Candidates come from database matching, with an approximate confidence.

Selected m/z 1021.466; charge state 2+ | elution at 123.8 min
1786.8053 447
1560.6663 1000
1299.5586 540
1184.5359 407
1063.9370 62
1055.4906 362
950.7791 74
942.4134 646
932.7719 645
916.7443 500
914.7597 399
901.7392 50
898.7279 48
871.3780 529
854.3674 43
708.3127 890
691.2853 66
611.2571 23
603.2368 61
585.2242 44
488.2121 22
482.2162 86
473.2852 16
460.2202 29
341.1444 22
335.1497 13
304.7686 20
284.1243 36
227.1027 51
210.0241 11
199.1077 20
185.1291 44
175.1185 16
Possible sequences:
1. LAAPEGGFDELAYPEFC[Carbamidomethyl]R [firm, 99%]
Chemical formula: C92H132N22O29S
Monoisotopic mass: 2040.9251 Da
Share of listed intensity explained: 73%
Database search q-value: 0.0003
Taxon: Chlamydomonas reinhardtii
Measured neutral mass: 2040.917 Da
Stretches of unproven order: L1-A2, P4-E5, G6-F8
Explained peaks: y1 = 175.1185 | b2 = 185.1291 | int. PE-CO = 199.1077 | int. PE = 227.1027 | int. PEG = 284.1243 | y2 = 335.1497 | int. PEGG = 341.1444 | y3 = 482.2162 | int. PEGGF = 488.2121 | int. PEGGFD = 603.2368 | y4 = 611.2571 | y5-NH3 = 691.2853 | y5 = 708.3127 | y6 = 871.3780 | y7 = 942.4134 | y8 = 1055.4906 | y9 = 1184.5359 | y10 = 1299.5586 | y13 = 1560.6663 | y15 = 1786.8053

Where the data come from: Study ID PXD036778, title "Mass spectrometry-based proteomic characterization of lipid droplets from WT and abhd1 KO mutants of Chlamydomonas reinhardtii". Sampled organism(s): Chlamydomonas reinhardtii. The sample: material: isolated lipid droplets; treatment: nitrogen starvation; genotype: abhd1-1 knockout. The digesting enzyme was trypsin. Source instrument: Q Exactive HF.